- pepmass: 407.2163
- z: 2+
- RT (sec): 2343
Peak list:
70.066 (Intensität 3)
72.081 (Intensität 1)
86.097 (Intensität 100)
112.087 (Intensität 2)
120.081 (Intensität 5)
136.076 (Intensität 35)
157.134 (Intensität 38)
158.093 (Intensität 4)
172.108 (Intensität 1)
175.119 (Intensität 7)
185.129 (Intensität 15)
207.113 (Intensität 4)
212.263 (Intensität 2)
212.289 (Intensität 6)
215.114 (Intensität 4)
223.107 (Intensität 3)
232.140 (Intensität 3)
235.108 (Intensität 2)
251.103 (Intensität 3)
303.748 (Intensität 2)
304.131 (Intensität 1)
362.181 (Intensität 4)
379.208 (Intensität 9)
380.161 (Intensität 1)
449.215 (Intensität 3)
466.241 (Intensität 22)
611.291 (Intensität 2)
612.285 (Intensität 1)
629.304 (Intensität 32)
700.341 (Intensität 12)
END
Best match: LAYSFGR, 0.99
Modified residues: none; Mass error: -0.1 ppm; Share of listed intensity explained: 94%; Bonds covered: 6 of 6; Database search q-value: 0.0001; Neutral mass: 812.418 Da; Residues the ladder does not order: none
Ions assigned:
imm. L/I	86.097
imm. R-NH3	112.087
imm. F	120.081
imm. Y	136.076
a2	157.134
y1-NH3	158.093
y1	175.119
b2	185.129
int. AY-CO	207.113
y2-NH3	215.114
int. YS-CO	223.107
y2	232.140
int. AY	235.108
int. YS	251.103
y3-NH3	362.181
y3	379.208
y4-NH3	449.215
y4	466.241
y5-H2O	611.291
y5	629.304
y6	700.341

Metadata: Organism(s): Fructobacillus tropaeoli. Experimental condition: strain: CRL 2034; material: cell-free extract; medium: MRSf; time: 24 h growth; extract: size-exclusion chromatography selenium peak fraction, trypsin digest. Cleavage enzyme: trypsin. How were the spectra acquired? On Q Exactive HF, using HCD.